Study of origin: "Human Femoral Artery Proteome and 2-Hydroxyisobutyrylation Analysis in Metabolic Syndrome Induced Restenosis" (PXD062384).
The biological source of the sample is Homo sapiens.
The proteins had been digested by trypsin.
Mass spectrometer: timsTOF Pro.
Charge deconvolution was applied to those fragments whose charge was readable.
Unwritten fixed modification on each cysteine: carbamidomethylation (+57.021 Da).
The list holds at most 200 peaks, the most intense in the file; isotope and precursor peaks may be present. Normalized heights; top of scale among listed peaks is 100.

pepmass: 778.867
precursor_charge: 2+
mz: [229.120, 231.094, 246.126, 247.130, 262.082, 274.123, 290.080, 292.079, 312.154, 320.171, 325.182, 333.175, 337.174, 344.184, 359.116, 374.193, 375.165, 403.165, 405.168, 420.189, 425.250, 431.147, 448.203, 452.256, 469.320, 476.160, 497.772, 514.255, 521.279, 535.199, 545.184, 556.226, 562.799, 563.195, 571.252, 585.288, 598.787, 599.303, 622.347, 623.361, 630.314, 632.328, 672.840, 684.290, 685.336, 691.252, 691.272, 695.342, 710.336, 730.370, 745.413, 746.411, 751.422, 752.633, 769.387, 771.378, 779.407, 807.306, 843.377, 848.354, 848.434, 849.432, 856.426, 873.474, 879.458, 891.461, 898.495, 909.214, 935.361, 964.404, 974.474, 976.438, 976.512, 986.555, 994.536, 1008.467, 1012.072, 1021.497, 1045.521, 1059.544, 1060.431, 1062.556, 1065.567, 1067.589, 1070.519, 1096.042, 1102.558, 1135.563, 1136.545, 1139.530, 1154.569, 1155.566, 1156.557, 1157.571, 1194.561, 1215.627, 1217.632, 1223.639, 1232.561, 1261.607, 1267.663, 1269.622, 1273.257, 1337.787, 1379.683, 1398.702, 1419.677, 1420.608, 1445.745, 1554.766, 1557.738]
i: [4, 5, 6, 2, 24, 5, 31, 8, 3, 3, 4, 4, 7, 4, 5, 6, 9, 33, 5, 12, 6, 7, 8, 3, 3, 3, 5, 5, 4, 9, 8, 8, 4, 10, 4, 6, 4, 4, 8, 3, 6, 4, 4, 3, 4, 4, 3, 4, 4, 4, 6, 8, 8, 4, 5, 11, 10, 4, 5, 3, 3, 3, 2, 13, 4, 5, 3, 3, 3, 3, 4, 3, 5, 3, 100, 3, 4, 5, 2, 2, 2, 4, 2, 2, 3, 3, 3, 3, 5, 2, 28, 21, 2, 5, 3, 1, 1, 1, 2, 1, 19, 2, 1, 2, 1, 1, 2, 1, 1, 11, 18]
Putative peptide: CEICPFQGTVAFK - 65% or none of these - 35%
Ions assigned: 246.126 IC-CO internal; 262.082 a2; 274.123 IC internal; 290.080 b2; 375.165 a3; 403.165 b3; 497.772 y9²⁺; 535.199 a4; 545.184 b4-H2O; 563.195 b4; 622.347 y6; 807.306 b6; 879.458 y8-H2O; 935.361 b7; 976.512 y9-H2O; 994.536 y9; 1136.545 y10-H2O; 1154.569 y10; 1155.566 y10 iso1; 1267.663 y11; 1379.683 y12-NH3